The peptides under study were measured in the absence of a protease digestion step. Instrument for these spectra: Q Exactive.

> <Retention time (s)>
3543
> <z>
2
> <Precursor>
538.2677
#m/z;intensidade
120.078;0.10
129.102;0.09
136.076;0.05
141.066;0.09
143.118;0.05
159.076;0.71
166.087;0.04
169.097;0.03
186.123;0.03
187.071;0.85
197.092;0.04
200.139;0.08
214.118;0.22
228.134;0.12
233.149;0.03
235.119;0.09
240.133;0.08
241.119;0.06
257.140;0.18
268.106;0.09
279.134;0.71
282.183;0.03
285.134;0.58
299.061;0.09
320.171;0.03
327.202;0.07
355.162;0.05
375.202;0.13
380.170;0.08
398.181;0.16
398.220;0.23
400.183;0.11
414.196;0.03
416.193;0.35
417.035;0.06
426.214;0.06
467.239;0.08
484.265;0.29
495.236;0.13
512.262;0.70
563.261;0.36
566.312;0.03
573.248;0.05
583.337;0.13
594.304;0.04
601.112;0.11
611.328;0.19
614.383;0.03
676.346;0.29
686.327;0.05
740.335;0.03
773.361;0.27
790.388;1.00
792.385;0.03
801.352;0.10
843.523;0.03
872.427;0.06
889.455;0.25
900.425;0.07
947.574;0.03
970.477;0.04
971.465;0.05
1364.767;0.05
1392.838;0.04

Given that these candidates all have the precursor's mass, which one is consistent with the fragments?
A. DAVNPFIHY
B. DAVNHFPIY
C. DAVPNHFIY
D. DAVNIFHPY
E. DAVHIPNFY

D fits best. The counts of b and y ions that match are 5 for A, 5 for B, 3 for C, 8 for D and 3 for E.

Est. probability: 0.99
Labelled peaks:
- y6+, 790.388
- b2+, 187.071
- y2+, 279.134
- a2+, 159.076
- NIFH internal, 512.262
- FH internal, 285.134
- y4+, 563.261
- y3+, 416.193
- y5+, 676.346
- y6-NH3+, 773.361
- y7+, 889.455
- IFH internal, 398.220
- VN internal, 214.118
- FH-CO internal, 257.140
- y3-H2O+, 398.181
- NIF internal, 375.202
- NI internal, 228.134
- b4+, 400.183
- HP internal, 235.119
- NI-CO internal, 200.139
- VNI internal, 327.202
- y7-NH3+, 872.427
- imm(Y), 136.076
- VN-CO internal, 186.123